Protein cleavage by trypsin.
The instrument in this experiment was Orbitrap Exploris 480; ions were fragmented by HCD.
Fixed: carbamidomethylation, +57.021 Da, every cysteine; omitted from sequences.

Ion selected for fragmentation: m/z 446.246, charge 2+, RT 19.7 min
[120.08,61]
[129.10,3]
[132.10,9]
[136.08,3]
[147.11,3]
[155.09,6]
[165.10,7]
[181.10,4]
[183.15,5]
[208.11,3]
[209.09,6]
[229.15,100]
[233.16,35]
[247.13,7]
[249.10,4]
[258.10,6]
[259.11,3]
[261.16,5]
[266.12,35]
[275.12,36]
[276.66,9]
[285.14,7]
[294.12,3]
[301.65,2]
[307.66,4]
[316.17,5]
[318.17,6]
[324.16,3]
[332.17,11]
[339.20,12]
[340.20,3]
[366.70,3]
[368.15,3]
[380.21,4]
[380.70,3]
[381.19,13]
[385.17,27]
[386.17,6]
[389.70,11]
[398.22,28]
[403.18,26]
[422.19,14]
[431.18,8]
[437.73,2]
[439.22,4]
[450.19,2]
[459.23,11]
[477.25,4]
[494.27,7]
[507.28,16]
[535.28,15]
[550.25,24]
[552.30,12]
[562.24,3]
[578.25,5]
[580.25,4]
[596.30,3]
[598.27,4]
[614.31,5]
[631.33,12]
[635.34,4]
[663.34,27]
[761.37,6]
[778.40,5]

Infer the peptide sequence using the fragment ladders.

A precursor at m/z 446.246 with charge 2+ means a neutral mass of 890.477 Da.

Here is the y series, read from the C-terminus and starting from water plus a proton (19.018):
y1 132.10: +113.08 = L/I
y2 229.15: +97.05 = P
y4 494.27: +265.12 = a gap that fits H + Q (order open)
y5 631.33: +137.06 = H
y6 778.40: +147.07 = F
From the final y ion to the whole peptide (MH+): 113.08 = L/I

Reading from the N-terminal end, the b series starts at a proton (1.007):
b2 261.16: +260.15 = a gap that fits F + L/I (order open)
b3 398.22: +137.06 = H
b4 535.28: +137.06 = H
b5 663.34: +128.06 = Q
End of the b ladder to MH+ - H2O: 210.13 = a gap that fits L/I + P (order open)

With a calculated mass of 890.476 Da, IFHHQPL is the matched peptide. The steps do not tell L from I, so the letters chosen there are not shown by the ladders.

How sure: firm, 98%
Interpreted peaks:
Imm-F 120.08
y1 132.10
y2 229.15
a2 233.16
internal HH-CO 247.13
b2 261.16
internal HQ 266.12
internal HH 275.12
internal FH 285.14
y5-NH3++ 307.66
y5++ 316.17
b5++ 332.17
y3-H2O 339.20
b3-H2O 380.21
b6++ 380.70
y6-NH3++ 381.19
y6++ 389.70
b3 398.22
internal HHQ 403.18
internal FHH 422.19
parent-NH3++ 437.73
y4-NH3 477.25
y4 494.27
a4 507.28
b4 535.28
internal FHHQ 550.25
y5-NH3 614.31
y5 631.33
a5 635.34
b5 663.34
y6-NH3 761.37
y6 778.40